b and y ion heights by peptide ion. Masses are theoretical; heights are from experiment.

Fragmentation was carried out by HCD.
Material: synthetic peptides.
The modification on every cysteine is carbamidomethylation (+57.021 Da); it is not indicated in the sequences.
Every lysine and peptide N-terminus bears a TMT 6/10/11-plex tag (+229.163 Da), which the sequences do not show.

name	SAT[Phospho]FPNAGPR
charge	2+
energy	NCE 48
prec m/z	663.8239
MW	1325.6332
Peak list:
175.1190   100.0 y1
272.1717   34.0 y2
317.2022   63.0 b1
329.1932   18.0 y3
388.2393   28.0 b2
400.2303   17.0 y4
514.2732   6.0 y5
611.3260   32.0 y6
758.3944   17.0 y7

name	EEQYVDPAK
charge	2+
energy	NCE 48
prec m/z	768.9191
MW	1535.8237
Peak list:
359.2128   99.0 b1
376.2757   81.0 y1
447.3128   25.0 y2
461.2658   13.0 y6(2+)
488.2554   100.0 b2
544.3656   88.0 y3
616.3140   98.0 b3
659.3926   7.0 y4
779.3773   21.0 b4
878.4457   4.0 b5
993.4727   10.0 b6

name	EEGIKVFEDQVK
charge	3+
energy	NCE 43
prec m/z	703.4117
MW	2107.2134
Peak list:
359.2128   59.0 b1
376.2757   73.0 y1
475.3441   20.0 y2
488.2554   58.0 b2
508.3130   16.0 b5(2+)
545.2769   100.0 b3
603.4027   22.0 y3
658.3609   47.0 b4
695.9028   5.0 b8(2+)
718.4297   10.0 y4
753.4162   15.0 b9(2+)
847.4723   8.0 y5
994.5406   11.0 y6
1015.6188   7.0 b5
1093.6091   5.0 y7

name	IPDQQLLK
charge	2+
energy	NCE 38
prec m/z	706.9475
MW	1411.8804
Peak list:
343.2543   100.0 b1
376.2757   54.0 y1
489.3598   37.0 y2
535.8240   4.0 y7(2+)
555.3340   27.0 b3
602.4438   22.0 y3
683.3926   3.0 b4
730.5024   10.0 y4
811.4511   7.0 b5
858.5610   22.0 y5
924.5352   6.0 b6
973.5880   4.0 y6
1037.6193   4.0 b7
1070.6407   67.0 y7

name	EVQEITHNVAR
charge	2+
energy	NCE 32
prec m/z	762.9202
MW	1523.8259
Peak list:
175.1190   82.0 y1
246.1561   13.0 y2
345.2245   6.0 y3
359.2128   100.0 b1
458.2812   46.0 b2
459.2674   20.0 y4
533.7902   27.0 b7(2+)
534.2833   9.0 y9(2+)
583.8174   5.0 y10(2+)
586.3398   26.0 b3
590.8116   91.0 b8(2+)
596.3263   22.0 y5
640.3458   57.0 b9(2+)
675.8644   33.0 b10(2+)
697.3740   31.0 y6
715.3824   53.0 b4
810.4581   42.0 y7
828.4664   34.0 b5
929.5141   35.0 b6
939.5007   35.0 y8
1066.5730   16.0 b7
1067.5592   67.0 y9
1166.6277   76.0 y10
1180.6160   11.0 b8
1279.6843   12.0 b9
1350.7214   35.0 b10

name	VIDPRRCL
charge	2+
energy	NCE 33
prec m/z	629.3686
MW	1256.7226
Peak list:
329.2386   4.0 b1
351.1974   8.0 y5(2+)
442.3227   3.0 b2
448.2337   4.0 y3
483.8059   5.0 b6(2+)
557.3496   100.0 b3
701.3875   66.0 y5

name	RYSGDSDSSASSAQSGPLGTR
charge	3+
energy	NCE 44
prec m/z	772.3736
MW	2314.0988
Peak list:
175.1190   42.0 y1
193.6393   4.0 b1(2+)
272.1661   2.0 y5(2+)
275.1710   3.0 b2(2+)
276.1666   5.0 y2
318.6870   3.0 b3(2+)
333.1881   21.0 y3
347.1977   3.0 b4(2+)
386.2713   9.0 b1
404.7112   73.0 b5(2+)
408.2221   3.0 y8(2+)
446.2722   7.0 y4
448.2272   6.0 b6(2+)
505.7407   100.0 b7(2+)
543.3250   14.0 y5
549.2567   18.0 b8(2+)
592.7727   20.0 b9(2+)
600.3464   26.0 y6
628.2913   7.0 b10(2+)
671.8073   4.0 b11(2+)
687.3784   35.0 y7
693.3881   4.0 b4
715.3233   4.0 b12(2+)
808.4151   36.0 b5
815.4370   15.0 y8
886.4741   14.0 y9
895.4471   5.0 b6
973.5061   13.0 y10
1010.4741   29.0 b7
1060.5382   12.0 y11
1097.5061   6.0 b8
1131.5753   7.0 y12
1184.5381   5.0 b9
1218.6073   3.0 y13
1305.6393   4.0 y14

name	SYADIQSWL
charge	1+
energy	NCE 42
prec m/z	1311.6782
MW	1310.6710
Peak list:
317.2022   37.0 b1
480.2656   23.0 b2
551.3027   14.0 b3
666.3297   100.0 b4
779.4137   6.0 b5
907.4723   3.0 b6

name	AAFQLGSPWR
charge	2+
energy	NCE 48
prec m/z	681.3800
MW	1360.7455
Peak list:
175.1190   86.0 y1
301.2073   93.0 b1
361.1983   6.0 y2
372.2444   100.0 b2
458.2510   20.0 y3
519.3129   54.0 b3
545.2831   5.0 y4
602.3045   7.0 y5
647.3714   50.0 b4
715.3886   4.0 y6
760.4555   7.0 b5
817.4769   9.0 b6
843.4471   2.0 y7
904.5090   2.0 b7
990.5156   2.0 y8
1061.5527   2.0 y9
1187.6411   1.0 b9

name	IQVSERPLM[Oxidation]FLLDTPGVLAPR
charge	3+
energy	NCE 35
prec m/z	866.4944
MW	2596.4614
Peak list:
175.1190   9.0 y1
272.1717   14.0 y2
343.2088   7.0 y3
343.2543   26.0 b1
355.2214   2.0 y7(2+)
456.2929   4.0 y4
463.2587   2.0 y9(2+)
471.3128   18.0 b2
471.7821   19.0 b6(2+)
555.3613   1.0 y5
570.3813   13.0 b3
576.8505   3.0 b8(2+)
612.3828   5.0 y6
650.3682   4.0 b9(2+)
657.4133   8.0 b4
709.4355   36.0 y7
723.9025   4.0 b10(2+)
780.4445   8.0 b11(2+)
786.4559   12.0 b5
810.4832   100.0 y8
836.9865   5.0 b12(2+)
894.5000   29.0 b13(2+)
906.5137   3.0 y16(2+)
925.5101   45.0 y9
942.5570   3.0 b6
945.0238   8.0 b14(2+)
1014.5510   3.0 y18(2+)
1022.0610   13.0 b16(2+)
1038.5942   21.0 y10
1039.6097   20.0 b7
1064.0852   2.0 y19(2+)
1071.5951   7.0 b17(2+)
1128.1145   10.0 y20(2+)
1151.6783   13.0 y11
1152.6938   15.0 b8
1163.6558   3.0 b19(2+)
1212.1821   3.0 b20(2+)
1298.7467   13.0 y12
1299.7292   8.0 b9
1655.9189   2.0 y15